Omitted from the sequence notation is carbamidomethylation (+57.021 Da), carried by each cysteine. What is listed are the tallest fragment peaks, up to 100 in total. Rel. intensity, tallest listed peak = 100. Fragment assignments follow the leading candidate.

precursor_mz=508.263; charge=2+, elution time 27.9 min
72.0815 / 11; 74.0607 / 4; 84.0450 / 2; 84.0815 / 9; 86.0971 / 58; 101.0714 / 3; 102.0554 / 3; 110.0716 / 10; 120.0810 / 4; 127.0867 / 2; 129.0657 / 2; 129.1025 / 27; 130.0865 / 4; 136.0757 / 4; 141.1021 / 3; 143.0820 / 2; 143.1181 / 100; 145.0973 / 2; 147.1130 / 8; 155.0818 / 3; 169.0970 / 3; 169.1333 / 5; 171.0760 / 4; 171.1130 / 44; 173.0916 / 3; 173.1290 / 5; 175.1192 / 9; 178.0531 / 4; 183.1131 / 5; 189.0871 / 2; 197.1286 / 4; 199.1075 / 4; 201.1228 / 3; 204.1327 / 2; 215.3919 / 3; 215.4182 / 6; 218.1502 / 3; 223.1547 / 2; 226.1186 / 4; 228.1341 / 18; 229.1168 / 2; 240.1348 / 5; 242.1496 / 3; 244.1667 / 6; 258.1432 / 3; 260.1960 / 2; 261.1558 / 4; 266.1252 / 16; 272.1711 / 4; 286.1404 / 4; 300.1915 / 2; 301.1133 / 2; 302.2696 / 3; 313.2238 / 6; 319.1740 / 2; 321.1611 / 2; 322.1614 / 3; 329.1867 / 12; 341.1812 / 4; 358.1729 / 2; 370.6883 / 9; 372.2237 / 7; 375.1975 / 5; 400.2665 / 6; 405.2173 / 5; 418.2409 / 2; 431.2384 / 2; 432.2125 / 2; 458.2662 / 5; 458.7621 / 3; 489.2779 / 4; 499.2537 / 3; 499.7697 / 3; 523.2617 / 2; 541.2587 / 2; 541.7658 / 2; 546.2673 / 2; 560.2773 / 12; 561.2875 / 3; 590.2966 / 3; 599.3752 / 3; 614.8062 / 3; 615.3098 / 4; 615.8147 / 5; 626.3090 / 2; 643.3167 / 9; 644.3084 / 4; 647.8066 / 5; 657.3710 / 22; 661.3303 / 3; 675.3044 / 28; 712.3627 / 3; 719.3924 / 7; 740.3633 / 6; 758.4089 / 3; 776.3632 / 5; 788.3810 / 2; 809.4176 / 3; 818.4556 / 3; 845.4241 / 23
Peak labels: y1 +K 147.1130, y2 +N 261.1558, y3 +N 375.1975, y5 +GQ 560.2773, y6 +D 675.3044, y7 +I 788.3810, b2 +GL 171.1130, b3 +G 228.1341, y1-H2O 129.1025, y1-NH3 130.0865, y3-NH3 358.1729, a2 143.1181, p-H2O++ 499.2537, internal ID-CO 201.1228, internal ID 229.1168, internal GID 286.1404, internal DGQ 301.1133, imm Q-NH3 84.0450, imm K-NH3 84.0815, imm L/I 86.0971, imm Q 101.0714
Likeliest peptide: GLGIDGQNNK [near certain, 99%]
PTMs: none
Calculated monoisotopic mass: 1014.5094 Da
Cleavages seen: 7 of 9
Protein: 50S ribosomal protein L5, chloroplastic (rpl5, D1J740)
Location: 47-56
Species: Ectocarpus siliculosus

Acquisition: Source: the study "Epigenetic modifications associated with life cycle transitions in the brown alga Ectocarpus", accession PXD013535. The biological source of the sample is Ectocarpus siliculosus. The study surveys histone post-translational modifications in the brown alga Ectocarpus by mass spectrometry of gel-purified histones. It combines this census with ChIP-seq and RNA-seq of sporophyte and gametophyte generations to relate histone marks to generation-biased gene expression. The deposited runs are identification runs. Sample conditions: strain: Ec32; material: histones from isolated nuclei; extract: acid-extracted histones, SDS-PAGE gel band, protease digest. enzyme=trypsin. Acquisition details: instrument Q Exactive HF-X, fragmentation HCD.